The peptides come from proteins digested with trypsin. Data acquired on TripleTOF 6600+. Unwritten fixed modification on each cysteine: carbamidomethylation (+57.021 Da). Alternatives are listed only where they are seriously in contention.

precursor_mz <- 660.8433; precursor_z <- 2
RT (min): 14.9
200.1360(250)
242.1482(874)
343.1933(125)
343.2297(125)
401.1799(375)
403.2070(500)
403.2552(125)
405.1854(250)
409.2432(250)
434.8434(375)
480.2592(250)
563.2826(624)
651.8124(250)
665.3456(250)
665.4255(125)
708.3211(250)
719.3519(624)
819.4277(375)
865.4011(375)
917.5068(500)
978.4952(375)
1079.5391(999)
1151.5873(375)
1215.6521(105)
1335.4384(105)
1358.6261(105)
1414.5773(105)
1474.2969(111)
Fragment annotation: 1079.54: y10; 242.15: b2; 563.28: y5; 865.40: y8; 978.50: y9; 343.19: b3
Top candidate: LQTLSSQPGDFK
Estimated probability: 0.90
Monoisotopic mass: 1319.6721 Da | Mass error: -0.1 ppm